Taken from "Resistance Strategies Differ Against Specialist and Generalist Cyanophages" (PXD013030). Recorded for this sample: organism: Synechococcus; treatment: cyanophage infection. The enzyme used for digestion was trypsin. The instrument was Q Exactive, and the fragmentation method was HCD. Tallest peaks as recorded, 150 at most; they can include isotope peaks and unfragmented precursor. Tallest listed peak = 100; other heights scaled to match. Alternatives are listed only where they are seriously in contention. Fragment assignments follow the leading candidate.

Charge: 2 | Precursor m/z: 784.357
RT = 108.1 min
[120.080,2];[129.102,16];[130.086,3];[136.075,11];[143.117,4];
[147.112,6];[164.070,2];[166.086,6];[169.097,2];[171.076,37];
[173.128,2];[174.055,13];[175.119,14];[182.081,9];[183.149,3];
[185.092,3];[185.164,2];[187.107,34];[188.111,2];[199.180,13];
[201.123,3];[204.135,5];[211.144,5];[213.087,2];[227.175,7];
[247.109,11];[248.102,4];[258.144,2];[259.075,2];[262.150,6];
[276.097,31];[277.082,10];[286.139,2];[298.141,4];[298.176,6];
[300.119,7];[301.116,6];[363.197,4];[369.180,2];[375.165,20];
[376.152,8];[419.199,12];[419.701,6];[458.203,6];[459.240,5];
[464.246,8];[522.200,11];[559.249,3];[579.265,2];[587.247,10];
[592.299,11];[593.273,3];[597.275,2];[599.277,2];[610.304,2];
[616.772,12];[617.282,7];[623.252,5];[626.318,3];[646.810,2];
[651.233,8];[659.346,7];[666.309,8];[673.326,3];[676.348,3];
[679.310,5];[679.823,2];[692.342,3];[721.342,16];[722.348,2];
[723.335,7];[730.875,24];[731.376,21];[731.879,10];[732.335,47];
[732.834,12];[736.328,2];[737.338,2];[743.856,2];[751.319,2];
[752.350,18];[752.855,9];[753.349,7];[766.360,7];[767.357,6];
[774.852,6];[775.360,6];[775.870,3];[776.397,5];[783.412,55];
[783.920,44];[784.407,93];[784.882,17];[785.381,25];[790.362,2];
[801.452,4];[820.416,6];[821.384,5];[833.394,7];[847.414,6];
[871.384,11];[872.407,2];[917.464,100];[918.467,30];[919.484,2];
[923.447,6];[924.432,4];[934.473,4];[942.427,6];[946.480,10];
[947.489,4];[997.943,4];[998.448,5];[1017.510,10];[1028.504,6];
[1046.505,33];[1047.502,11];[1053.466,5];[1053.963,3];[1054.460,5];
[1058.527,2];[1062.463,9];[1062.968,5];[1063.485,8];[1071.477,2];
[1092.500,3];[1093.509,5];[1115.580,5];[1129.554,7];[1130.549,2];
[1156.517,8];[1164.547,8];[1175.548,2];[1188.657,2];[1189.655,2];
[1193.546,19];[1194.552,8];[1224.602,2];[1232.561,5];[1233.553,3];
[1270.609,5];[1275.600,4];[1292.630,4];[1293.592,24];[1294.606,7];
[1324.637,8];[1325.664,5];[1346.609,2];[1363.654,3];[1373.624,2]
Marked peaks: y1 at 175.119, a2 at 248.102, y2 at 262.150, b2 at 276.097, y3 at 363.197, b3 at 375.165, internal VM(ox)E at 376.152, b4-CH4SO at 458.203, y8++ at 459.240, y4 at 464.246, b4 at 522.200, b5-CH4SO at 587.247, y5 at 592.299, y10++ at 597.275, y11++ at 646.810, y6 at 721.342, y6 13C at 722.348, p-CH4SO++ at 752.350, p-CH4SO++ 13C at 752.855, y7 at 820.416, y8 at 917.464, y8 13C at 918.467, y9-H2O at 1028.504, y9 at 1046.505, y9 13C at 1047.502, y10 at 1193.546, y10 13C at 1194.552
Possible sequences:
  GW(diox)VM(ox)EPVEQTTSR 0.90
Backbone bonds with an ion: 11 of 12 | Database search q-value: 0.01 | Precursor neutral mass: 1566.699 Da